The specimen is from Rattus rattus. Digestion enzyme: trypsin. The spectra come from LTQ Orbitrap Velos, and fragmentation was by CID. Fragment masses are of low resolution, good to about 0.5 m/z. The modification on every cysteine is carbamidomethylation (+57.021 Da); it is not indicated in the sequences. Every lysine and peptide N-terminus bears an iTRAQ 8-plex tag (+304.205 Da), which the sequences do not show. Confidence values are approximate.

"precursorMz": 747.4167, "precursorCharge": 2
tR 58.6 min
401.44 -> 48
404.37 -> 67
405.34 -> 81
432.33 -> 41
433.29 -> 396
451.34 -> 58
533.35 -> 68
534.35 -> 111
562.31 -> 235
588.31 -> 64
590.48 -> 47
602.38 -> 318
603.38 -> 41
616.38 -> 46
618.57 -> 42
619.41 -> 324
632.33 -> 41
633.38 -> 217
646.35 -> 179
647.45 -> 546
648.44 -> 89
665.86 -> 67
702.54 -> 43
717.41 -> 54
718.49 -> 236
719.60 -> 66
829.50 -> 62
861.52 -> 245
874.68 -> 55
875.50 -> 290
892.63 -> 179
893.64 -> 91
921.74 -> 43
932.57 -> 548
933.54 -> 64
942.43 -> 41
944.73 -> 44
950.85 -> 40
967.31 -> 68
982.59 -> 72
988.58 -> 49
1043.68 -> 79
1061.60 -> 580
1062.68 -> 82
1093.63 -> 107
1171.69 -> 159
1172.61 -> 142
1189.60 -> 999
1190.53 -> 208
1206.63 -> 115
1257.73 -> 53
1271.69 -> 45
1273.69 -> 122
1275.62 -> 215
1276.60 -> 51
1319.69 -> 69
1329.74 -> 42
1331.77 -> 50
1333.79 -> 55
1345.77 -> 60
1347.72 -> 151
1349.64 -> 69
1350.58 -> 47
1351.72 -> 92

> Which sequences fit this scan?
QEALEW(diox)LLR
Confidence: very likely

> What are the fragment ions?
401.44 (y3); 405.34 (a1); 433.29 (b1); 534.35 (a2); 562.31 (b2); 602.38 (y4-NH3); 603.38 (y4-NH3 M+1); 616.38 (b3-NH3); 619.41 (y4); 633.38 (b3); 718.49 (a4); 861.52 (y6); 875.50 (b5); 932.57 (y7); 933.54 (y7 M+1); 1043.68 (y8-H2O); 1061.60 (y8); 1062.68 (y8 M+1); 1093.63 (b6); 1189.60 (b7-NH3); 1190.53 (b7-NH3 M+1); 1206.63 (b7); 1319.69 (b8)

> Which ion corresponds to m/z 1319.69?
The signal at m/z 1319.69 is annotated b8: the first 8 residues (QEALEWLL), charge 1+.